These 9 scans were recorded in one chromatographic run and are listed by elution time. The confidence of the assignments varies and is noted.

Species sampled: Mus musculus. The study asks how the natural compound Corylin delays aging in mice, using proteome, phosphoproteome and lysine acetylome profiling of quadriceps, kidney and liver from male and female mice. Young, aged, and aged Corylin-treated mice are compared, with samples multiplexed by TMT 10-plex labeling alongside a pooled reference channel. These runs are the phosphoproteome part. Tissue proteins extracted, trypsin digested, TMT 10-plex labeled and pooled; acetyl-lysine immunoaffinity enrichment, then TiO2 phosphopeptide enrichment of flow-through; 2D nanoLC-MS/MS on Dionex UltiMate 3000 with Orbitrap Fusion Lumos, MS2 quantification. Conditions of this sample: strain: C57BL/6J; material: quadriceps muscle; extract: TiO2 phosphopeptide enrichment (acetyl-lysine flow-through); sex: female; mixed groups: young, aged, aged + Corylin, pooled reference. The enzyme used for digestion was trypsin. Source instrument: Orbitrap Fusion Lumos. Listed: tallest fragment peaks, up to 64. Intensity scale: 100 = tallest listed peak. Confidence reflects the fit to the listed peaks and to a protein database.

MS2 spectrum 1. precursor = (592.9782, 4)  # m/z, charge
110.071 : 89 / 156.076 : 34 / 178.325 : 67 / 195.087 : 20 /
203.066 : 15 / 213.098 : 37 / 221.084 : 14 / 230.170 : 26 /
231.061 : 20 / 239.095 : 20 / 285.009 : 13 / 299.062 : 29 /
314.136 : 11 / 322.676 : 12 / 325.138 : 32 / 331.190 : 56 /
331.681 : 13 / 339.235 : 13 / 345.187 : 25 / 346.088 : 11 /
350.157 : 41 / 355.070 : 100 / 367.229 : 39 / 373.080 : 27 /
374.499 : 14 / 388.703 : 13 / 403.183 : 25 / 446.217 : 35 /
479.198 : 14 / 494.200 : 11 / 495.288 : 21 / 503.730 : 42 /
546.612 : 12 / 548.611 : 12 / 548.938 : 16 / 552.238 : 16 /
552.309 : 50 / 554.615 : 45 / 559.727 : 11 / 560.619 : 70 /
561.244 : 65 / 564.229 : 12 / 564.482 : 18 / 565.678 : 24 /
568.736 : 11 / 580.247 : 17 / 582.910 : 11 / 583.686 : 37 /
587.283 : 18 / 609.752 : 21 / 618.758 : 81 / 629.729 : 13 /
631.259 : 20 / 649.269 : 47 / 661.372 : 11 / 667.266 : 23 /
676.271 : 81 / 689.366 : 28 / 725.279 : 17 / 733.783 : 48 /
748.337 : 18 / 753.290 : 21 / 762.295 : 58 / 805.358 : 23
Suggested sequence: (tmt)-HQGHSDDDDDDGVS(ph)TEHGH [probable] or (tmt)-HQGHSDDDDDDGVST(ph)EHGH [unlikely]
The doubt is over which residue is modified.
Elemental formula: C87[13C]4H131N29[15N]O43P; Protein: Histidine-rich calcium-binding protein (Hrc, Q9WVE4); Organism: Mus musculus; Measured neutral mass: 2367.884 Da; Cleavage: one end was not made by the enzyme
Peaks accounted for, taking the likeliest candidate:
immonium H: 110.07
y1: 156.08
y2-18: 195.09
internal-SD: 203.07
y2: 213.10
cleaved tag: 230.17
internal-DD: 231.06
y6-98^2+: 325.14
a1: 339.24
b4^2+: 345.19
internal-DDD: 346.09
y3: 350.16
b1: 367.23
b8^3+: 374.50
b5^2+: 388.70
y8-98^2+: 403.18
b6^2+: 446.22
y4: 479.20
b2: 495.29
b7^2+: 503.73
b8-18^2+: 552.24
b3: 552.31
b8^2+: 561.24
y5: 580.25
b9-18^2+: 609.75
b9^2+: 618.76
y6-98: 649.27
a4: 661.37
b10-18^2+: 667.27
b10^2+: 676.27
b4: 689.37
b11^2+: 733.78
y7-98: 748.34
b12-18^2+: 753.29
b12^2+: 762.30
y8-98: 805.36

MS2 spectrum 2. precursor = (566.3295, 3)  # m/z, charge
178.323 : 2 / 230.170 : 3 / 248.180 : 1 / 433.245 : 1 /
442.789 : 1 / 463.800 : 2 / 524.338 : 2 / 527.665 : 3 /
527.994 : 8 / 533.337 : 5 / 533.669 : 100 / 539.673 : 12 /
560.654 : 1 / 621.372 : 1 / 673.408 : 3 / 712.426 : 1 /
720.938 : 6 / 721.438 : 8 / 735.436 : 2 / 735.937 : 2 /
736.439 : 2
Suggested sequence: (tmt)-K(tmt)NS(ph)RPQ(deam)AK(tmt) [possible]
Measured neutral mass: 1695.967 Da
Peaks accounted for:
cleaved tag: 230.17
b4-98^2+: 463.80
precursor-98^3+: 533.67
precursor-17^3+: 560.65
y4: 673.41

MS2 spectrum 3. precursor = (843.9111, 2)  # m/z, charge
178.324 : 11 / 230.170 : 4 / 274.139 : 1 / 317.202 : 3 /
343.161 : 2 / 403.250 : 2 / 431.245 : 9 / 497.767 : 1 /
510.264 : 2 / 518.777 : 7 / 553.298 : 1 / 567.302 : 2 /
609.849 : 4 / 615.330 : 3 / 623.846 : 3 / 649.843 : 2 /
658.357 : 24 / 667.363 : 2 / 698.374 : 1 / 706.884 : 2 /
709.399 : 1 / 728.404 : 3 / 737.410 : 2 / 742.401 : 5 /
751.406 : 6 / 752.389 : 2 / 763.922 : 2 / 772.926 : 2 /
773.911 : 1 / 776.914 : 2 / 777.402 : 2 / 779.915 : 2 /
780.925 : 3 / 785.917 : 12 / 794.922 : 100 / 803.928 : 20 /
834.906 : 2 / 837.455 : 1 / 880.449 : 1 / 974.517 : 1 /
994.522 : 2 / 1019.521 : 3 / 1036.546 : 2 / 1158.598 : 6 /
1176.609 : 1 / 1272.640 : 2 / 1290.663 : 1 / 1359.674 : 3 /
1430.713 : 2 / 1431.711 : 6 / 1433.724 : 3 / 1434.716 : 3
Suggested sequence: (tmt)-SNPSHQRPLS(ph)PAS [confident]
Elemental formula: C65[13C]4H113N21[15N]O25P; Protein: Muscular LMNA-interacting protein (Mlip, Q5FW52); Organism: Mus musculus; Measured neutral mass: 1685.808 Da; Cleavage: one end was not made by the enzyme
Peaks accounted for:
cleaved tag: 230.17
y3: 274.14
b1: 317.20
y4-98: 343.16
a2: 403.25
b2: 431.25
b7-17^2+: 510.26
b7^2+: 518.78
y6-98: 553.30
b8^2+: 567.30
b4: 615.33
b9^2+: 623.85
b10-98^2+: 658.36
b11-98^2+: 706.88
y7-98: 709.40
b12-98^2+: 742.40
b5: 752.39
precursor-98^2+: 794.92
precursor-18^2+: 834.91
y8-98: 837.46
b6: 880.45
y9-98: 974.52
b7-17: 1019.52
b7: 1036.55
y11-98: 1158.60
y12-98: 1272.64

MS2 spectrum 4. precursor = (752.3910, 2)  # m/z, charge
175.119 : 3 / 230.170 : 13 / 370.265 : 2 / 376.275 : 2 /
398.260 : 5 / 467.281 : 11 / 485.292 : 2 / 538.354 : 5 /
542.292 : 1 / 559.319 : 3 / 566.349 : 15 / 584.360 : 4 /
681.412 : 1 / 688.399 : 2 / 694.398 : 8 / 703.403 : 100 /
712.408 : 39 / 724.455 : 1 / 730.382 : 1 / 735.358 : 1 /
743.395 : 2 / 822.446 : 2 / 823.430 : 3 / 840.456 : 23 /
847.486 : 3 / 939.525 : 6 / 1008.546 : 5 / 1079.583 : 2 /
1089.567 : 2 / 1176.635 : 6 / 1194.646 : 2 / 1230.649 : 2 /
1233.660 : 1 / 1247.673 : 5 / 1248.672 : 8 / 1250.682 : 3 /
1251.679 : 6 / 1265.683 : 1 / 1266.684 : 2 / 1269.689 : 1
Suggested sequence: (tmt)-PAS(ph)VPPSPSLSR [confident]
Elemental formula: C60[13C]4H108N16[15N]O22P; Protein: Glycogen [starch] synthase, muscle (Gys1, Q9Z1E4); Organism: Mus musculus; Measured neutral mass: 1502.767 Da
Peaks accounted for:
y1: 175.12
cleaved tag: 230.17
a2: 370.27
b2: 398.26
b3-98: 467.28
y5-17: 542.29
y5: 559.32
b4-98: 566.35
precursor-98^2+: 703.40
y8-18: 822.45
y8-17: 823.43
y8: 840.46
b7-98: 847.49
y9: 939.53
y10-98: 1008.55
y11-98: 1079.58

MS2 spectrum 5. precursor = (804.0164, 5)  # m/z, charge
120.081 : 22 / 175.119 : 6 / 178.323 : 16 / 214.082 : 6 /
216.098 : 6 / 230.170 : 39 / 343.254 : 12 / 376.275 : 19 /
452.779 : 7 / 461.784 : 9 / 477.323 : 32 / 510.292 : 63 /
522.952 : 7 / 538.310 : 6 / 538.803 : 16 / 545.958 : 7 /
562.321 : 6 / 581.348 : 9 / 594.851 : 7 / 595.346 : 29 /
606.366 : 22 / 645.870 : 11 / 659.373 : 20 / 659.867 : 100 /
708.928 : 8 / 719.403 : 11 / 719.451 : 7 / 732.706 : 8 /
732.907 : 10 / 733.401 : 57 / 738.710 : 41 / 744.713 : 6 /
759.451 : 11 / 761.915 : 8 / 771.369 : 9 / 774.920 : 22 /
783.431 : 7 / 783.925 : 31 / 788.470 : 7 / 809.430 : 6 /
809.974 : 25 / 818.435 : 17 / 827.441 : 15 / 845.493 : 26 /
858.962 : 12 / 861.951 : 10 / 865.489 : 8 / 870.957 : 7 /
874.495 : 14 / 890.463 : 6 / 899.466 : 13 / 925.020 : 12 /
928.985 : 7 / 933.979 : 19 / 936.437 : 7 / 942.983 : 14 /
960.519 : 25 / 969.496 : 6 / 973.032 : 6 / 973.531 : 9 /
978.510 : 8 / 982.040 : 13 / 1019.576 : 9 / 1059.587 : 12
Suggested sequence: (tmt)-TK(tmt)SEN(deam)GLEFTSSGSANT(ph)ETTK(tmt)VNGSLETK(tmt) via the M+1 peak [probable]
Elemental formula: C156[13C]16H285N38[15N]4O64P; Protein: Non-selective voltage-gated ion channel VDAC1 (Vdac1, Q60932); Organism: Mus musculus; Measured neutral mass: 4015.046 Da (M+1 peak)
Peaks accounted for:
immonium F: 120.08
internal-GSA: 216.10
cleaved tag: 230.17
y1: 376.28
b4^2+: 452.78
y2: 477.32
b5^2+: 510.29
b6^2+: 538.80
b7^2+: 595.35
y3: 606.37
b8^2+: 659.87
y9-17^2+: 708.93
y4: 719.45
b9^2+: 733.40
y10-17^2+: 759.45
b10-18^2+: 774.92
b10^2+: 783.93
y5-18: 788.47
y11-17^2+: 809.97
b11-18^2+: 818.44
b11^2+: 827.44
y6-18: 845.49
b12-18^2+: 861.95
b12^2+: 870.96
y12-17^2+: 874.50
b13-18^2+: 890.46
b13^2+: 899.47
b14-18^2+: 933.98
b14^2+: 942.98
y7-17: 960.52
b15-18^2+: 969.50
b15^2+: 978.51
b5: 1019.58

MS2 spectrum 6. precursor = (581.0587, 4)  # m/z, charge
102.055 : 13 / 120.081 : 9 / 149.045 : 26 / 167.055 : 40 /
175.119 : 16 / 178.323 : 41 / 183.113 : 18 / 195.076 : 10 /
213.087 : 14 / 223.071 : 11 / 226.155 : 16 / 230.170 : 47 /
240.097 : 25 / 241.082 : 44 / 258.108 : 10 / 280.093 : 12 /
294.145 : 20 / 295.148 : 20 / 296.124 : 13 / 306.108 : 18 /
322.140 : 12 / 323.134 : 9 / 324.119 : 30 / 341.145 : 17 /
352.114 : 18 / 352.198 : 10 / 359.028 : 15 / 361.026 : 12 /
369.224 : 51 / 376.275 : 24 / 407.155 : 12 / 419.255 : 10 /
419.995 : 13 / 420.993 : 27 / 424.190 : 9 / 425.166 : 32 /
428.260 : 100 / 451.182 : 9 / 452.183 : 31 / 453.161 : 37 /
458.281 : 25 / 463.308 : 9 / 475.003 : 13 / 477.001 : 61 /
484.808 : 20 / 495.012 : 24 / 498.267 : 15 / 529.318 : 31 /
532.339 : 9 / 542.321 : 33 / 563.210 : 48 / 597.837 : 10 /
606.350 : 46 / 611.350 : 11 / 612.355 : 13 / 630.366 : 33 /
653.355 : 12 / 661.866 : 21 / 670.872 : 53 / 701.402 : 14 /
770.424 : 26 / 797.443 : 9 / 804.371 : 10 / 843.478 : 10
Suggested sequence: (tmt)-LN(deam)AT(ph)ASLEQDK(tmt)IEPPR [probable]
Elemental formula: C92[13C]8H168N23[15N]2O35P; Protein: Wolframin (Wfs1, P56695); Organism: Mus musculus; Measured neutral mass: 2320.206 Da
Peaks accounted for:
immonium E: 102.06
y1: 175.12
cleaved tag: 230.17
y3-17: 352.20
y3: 369.22
b2: 458.28
y6^2+: 484.81
y4: 498.27
b3: 529.32
y7^2+: 542.32
y8-17^2+: 597.84
y8^2+: 606.35
y5: 611.35
b4-98: 612.36
y9-18^2+: 661.87
y9^2+: 670.87
b6-98: 770.42
y12-18^2+: 797.44

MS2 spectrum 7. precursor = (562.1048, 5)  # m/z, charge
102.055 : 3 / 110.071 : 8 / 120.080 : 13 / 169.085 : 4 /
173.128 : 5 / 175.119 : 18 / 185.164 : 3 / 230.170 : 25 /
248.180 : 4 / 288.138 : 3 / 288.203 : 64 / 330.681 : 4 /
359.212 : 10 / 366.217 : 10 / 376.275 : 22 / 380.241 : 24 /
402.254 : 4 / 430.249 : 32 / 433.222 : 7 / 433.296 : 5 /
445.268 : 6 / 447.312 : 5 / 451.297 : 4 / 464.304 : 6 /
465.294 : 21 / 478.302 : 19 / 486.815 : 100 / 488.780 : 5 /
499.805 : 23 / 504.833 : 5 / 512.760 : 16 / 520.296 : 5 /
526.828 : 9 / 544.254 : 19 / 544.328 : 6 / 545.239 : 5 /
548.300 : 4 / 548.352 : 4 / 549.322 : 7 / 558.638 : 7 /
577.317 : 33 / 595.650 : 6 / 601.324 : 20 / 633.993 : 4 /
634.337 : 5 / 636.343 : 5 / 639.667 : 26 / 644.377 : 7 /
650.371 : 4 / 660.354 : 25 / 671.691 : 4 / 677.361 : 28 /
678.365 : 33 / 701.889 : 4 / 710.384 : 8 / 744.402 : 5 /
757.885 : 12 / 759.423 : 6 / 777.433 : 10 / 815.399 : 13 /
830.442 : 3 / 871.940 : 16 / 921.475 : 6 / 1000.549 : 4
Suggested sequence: (tmt)-EAFTVIDQNRDGIIDK(tmt)EDLR via the M+1 peak [possible] or (tmt)-EAFTVIDQ(deam)NRDGIIDK(tmt)EDLR [unlikely] or (tmt)-EAFTVIDQN(deam)RDGIIDK(tmt)EDLR [unlikely]
Measured neutral mass: 2805.488 Da (M+1 peak)
Peaks accounted for, taking the likeliest candidate:
immonium E: 102.06
immonium F: 120.08
y1: 175.12
cleaved tag: 230.17
y2: 288.20
b1: 359.21
a2: 402.25
b2: 430.25
y5^2+: 445.27
y11^3+: 520.30
a3: 549.32
b3: 577.32
y9^2+: 644.38
a4: 650.37
b4-18: 660.35
b4: 678.37
y10^2+: 701.89
b5-18: 759.42
b5: 777.43

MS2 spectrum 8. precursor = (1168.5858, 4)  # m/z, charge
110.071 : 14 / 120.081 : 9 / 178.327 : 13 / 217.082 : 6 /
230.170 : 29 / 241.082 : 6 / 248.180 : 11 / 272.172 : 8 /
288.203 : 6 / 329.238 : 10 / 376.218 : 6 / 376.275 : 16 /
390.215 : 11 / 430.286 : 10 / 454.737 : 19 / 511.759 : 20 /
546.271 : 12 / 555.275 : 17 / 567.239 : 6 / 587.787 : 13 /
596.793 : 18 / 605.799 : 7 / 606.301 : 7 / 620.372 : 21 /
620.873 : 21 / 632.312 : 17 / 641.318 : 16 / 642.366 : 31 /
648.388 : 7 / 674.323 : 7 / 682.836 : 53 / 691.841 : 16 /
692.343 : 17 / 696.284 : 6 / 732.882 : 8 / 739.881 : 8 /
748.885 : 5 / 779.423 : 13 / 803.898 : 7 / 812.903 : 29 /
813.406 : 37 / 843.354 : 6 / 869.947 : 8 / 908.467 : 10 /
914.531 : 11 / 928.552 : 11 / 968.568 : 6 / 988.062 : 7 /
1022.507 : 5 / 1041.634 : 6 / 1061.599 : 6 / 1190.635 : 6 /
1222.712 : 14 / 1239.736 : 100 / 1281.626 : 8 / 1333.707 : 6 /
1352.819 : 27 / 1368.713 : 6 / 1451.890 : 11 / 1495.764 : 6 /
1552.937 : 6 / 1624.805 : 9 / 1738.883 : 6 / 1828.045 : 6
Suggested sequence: (tmt)-VTPDHENSTATLEITS(ph)PTSEEFFSSTTVIPTLGNQK(tmt)PR via the M+1 peak [possible] or (tmt)-VTPDHENSTATLEITSPTS(ph)EEFFSSTTVIPTLGNQK(tmt)PR via the M+1 peak [unlikely] or (tmt)-VTPDHENSTATLEITSPT(ph)SEEFFSSTTVIPTLGNQK(tmt)PR via the M+1 peak [unlikely] or (tmt)-VTPDHENSTATLEIT(ph)SPTSEEFFSSTTVIPTLGNQK(tmt)PR via the M+1 peak [unlikely]
The doubt is over which residue is modified.
Protein: Filamin-A-interacting protein 1 (Filip1, Q9CS72); Organism: Mus musculus; Measured neutral mass: 4670.314 Da (M+1 peak)
Peaks accounted for, taking the likeliest candidate:
immonium H: 110.07
immonium F: 120.08
internal-SE: 217.08
cleaved tag: 230.17
y2: 272.17
b1: 329.24
b5^2+: 390.22
b2: 430.29
b6^2+: 454.74
b7^2+: 511.76
b8-18^2+: 546.27
b8^2+: 555.28
b9-18^2+: 596.79
b9^2+: 605.80
b9^2+ iso1: 606.30
y9^2+: 620.37
y9^2+ iso1: 620.87
b10-18^2+: 632.31
b10^2+: 641.32
b4: 642.37
b11-18^2+: 682.84
b11^2+: 691.84
b11^2+ iso1: 692.34
b5: 779.42
b13-18^2+: 803.90
b13^2+: 812.90
b13^2+ iso1: 813.41
b6: 908.47
y15^2+: 914.53
y6: 928.55
y16^2+: 988.06
b7: 1022.51
y7: 1041.63
y17^2+: 1061.60
y19^2+: 1190.64
y9-17: 1222.71
y9: 1239.74
b10: 1281.63
y10: 1352.82
y11: 1451.89
b12: 1495.76
y12: 1552.94
b13: 1624.81
y15: 1828.05

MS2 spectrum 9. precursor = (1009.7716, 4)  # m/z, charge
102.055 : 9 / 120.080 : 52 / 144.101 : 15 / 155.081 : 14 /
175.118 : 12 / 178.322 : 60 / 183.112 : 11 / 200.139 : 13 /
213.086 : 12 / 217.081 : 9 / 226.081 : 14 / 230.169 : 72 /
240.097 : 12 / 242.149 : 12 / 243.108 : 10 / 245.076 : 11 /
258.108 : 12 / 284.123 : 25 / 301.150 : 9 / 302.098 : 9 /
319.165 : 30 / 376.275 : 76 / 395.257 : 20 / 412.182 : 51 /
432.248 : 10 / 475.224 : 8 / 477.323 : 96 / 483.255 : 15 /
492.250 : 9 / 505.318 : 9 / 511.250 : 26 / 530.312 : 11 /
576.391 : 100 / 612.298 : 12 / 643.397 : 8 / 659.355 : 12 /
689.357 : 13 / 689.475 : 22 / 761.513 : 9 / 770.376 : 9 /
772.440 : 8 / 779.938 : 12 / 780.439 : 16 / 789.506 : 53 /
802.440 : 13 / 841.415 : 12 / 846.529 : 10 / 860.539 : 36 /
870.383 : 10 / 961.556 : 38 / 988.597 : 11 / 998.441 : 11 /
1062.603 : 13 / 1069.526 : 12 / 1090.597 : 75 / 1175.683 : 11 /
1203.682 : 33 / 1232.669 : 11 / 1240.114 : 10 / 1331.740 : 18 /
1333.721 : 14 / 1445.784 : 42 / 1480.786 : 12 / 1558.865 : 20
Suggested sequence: (tmt)-VFLK(lac)GDELQNIPGEQVTEEQFTDEQGNIVTK(tmt) [likely]
Measured neutral mass: 4035.057 Da
Peaks accounted for:
immonium E: 102.06
immonium F: 120.08
internal-PG: 155.08
internal-TD: 217.08
cleaved tag: 230.17
internal-EQ-18: 240.10
internal-LQ: 242.15
internal-QN: 243.11
internal-DE: 245.08
internal-EQ: 258.11
internal-PGE: 284.12
internal-GDE: 302.10
y1: 376.28
b4^2+: 395.26
internal-PGEQ: 412.18
y2: 477.32
internal-PGEQV: 511.25
y3: 576.39
internal-PGEQVT: 612.30
y4: 689.48
a4: 761.51
b11^2+: 779.94
b11^2+ iso1: 780.44
b4: 789.51
b5: 846.53
y6: 860.54
b6: 961.56
y7: 988.60
a7: 1062.60
b7: 1090.60
a8: 1175.68
b8: 1203.68
y9: 1232.67
b9: 1331.74
y10: 1333.72
b10: 1445.78
y11: 1480.79
b11: 1558.87